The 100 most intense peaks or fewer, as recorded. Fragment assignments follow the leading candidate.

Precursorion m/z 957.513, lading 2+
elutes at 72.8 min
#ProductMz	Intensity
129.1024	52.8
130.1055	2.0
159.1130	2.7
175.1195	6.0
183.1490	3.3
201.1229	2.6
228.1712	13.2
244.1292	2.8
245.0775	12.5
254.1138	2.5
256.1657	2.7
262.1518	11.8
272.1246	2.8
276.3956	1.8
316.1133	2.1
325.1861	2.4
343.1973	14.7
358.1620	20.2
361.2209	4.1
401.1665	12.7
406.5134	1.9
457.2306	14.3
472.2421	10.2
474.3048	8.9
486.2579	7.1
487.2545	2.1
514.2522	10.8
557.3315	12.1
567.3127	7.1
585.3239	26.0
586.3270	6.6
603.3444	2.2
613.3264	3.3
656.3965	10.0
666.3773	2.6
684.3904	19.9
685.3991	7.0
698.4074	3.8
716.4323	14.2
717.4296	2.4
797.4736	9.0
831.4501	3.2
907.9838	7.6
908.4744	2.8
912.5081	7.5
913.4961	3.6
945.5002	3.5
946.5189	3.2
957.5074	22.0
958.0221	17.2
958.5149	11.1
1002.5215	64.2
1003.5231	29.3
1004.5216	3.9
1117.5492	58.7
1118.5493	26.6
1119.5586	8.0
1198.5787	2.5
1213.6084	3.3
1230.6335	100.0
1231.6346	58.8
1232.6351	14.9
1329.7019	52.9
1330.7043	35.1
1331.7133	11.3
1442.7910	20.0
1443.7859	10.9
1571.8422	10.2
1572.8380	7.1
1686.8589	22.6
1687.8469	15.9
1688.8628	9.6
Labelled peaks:
| m/z | ion |
|---|---|
| 175.1195 | y1 |
| 262.1518 | y2 |
| 361.2209 | y3 |
| 474.3048 | y4 |
| 603.3444 | y5 |
| 716.4323 | y6 |
| 831.4501 | y7 |
| 945.5002 | y8 |
| 1002.5215 | y9 |
| 1117.5492 | y10 |
| 1230.6335 | y11 |
| 1329.7019 | y12 |
| 1442.7910 | y13 |
| 1571.8422 | y14 |
| 1686.8589 | y15 |
| 907.9838 | y16²⁺ |
| 228.1712 | b2 |
| 343.1973 | b3 |
| 472.2421 | b4 |
| 585.3239 | b5 |
| 684.3904 | b6 |
| 797.4736 | b7 |
| 912.5081 | b8 |
| 1213.6084 | y11-NH3 |
| 325.1861 | b3-H2O |
| 567.3127 | b5-H2O |
| 666.3773 | b6-H2O |
| 557.3315 | a5 |
| 656.3965 | a6 |
| 244.1292 | internal-KD |
| 245.0775 | internal-DE |
| 358.1620 | internal-DEL |
| 457.2306 | internal-DELV |
| 486.2579 | internal-KDEL |
| 586.3270 | b5 M+1 |
| 685.3991 | b6 M+1 |
| 717.4296 | y6 M+1 |
| 1003.5231 | y9 M+1 |
| 1004.5216 | y9 M+2 |
| 1118.5493 | y10 M+1 |
| 1119.5586 | y10 M+2 |
| 1231.6346 | y11 M+1 |
| 1232.6351 | y11 M+2 |
| 1330.7043 | y12 M+1 |
| 1331.7133 | y12 M+2 |
| 1443.7859 | y13 M+1 |
| 1572.8380 | y14 M+1 |
Best candidate: VKDELVLDGNDIELVSR [99%]
Molecular formula: C82H140N22O30
Theoretical neutral mass: 1913.0106 Da
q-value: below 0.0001
Observed mass: 1913.011 Da

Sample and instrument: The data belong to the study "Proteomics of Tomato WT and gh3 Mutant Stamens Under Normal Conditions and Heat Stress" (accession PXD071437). The sample comes from Solanum lycopersicum. Sample details: strain: Micro-Tom; material: stamens from 10 mm floral buds. Digestion protease: trypsin. Measured on Q Exactive.